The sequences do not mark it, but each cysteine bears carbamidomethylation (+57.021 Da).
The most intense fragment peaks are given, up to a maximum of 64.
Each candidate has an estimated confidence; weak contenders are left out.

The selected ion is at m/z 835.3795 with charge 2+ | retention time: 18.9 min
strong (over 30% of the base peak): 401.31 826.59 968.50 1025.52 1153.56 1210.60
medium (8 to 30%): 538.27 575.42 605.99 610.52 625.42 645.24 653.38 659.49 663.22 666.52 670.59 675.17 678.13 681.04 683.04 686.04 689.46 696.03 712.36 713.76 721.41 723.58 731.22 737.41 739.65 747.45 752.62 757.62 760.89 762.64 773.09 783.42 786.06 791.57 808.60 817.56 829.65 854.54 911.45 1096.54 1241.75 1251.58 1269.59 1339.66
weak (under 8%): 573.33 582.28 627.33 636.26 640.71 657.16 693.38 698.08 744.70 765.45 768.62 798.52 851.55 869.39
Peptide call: VGSSEGGAGGGAASSHPER, very strong, 99%
Formula: C65H104N24O28 | Monoisotopic mass: 1668.7452 Da | Mass error: -0.4 ppm | Intensity explained: 62% | Backbone bonds with an ion: 15 of 18 | Precursor neutral mass: 1668.744 Da | Order not fixed by the main ion series: P17-R19
Explained peaks:
1025.52 y11+
1210.60 y14+
826.59 prec-H2O++
1153.56 y13+
968.50 y10+
401.31 y3+
1096.54 y12+
1269.59 b16+
783.42 y7+
757.62 y17++
712.36 y6+
786.06 y18++
1339.66 y15+
911.45 y9+
538.27 y4+
605.99 y14++
625.42 y5+
645.24 b8+
670.59 y15++
1251.58 b16-H2O+
854.54 y8+
627.33 b8-H2O+
798.52 b11-H2O+
765.45 y7-H2O+
869.39 b12-H2O+

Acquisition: Sample details: run type: fraction series; organism: Candidatus Nanohaloarchaeum antarcticus with Halorubrum lacusprofundi (enrichment co-culture); material: cells (whole cell protein extract); extract: SDS-PAGE gel slice, in-gel trypsin digest; fraction: gel slice 52-95 kDa. Cleaved with trypsin. Which instrument? Orbitrap Fusion Lumos. Expect fragment mass errors of up to 0.5 m/z.